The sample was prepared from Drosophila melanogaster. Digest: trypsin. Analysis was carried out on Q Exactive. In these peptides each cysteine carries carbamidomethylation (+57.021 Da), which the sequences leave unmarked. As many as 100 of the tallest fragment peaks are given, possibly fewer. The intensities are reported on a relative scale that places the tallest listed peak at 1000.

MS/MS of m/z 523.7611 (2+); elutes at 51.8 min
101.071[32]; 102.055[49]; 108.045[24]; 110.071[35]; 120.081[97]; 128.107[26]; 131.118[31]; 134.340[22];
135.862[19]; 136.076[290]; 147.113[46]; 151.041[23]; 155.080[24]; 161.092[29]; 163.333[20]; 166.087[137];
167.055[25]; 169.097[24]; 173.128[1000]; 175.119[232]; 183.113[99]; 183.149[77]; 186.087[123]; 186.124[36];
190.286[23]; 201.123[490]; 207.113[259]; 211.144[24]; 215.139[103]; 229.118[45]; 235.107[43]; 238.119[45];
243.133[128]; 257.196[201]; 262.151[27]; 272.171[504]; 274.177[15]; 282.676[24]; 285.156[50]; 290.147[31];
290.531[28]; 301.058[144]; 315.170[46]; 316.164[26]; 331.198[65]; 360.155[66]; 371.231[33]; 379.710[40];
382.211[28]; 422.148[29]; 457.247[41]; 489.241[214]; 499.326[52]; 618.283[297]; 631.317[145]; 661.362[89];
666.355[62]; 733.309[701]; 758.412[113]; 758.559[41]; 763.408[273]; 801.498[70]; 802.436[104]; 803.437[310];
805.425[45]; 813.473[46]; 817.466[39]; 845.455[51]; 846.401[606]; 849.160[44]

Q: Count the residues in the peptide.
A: Number of residues: 9.

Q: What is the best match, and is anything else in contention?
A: SLLDEAQDR [0.99]

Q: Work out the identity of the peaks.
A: 101.071 immonium Q | 102.055 immonium E | 173.128 a2 | 175.119 y1 | 183.113 b2-H2O | 201.123 b2 | 229.118 int LD | 290.147 y2 | 489.241 y4 | 618.283 y5 | 733.309 y6 | 846.401 y7

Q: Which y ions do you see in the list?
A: y1, y2, y4, y5, y6 and y7.

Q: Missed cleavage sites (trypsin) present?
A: None were missed.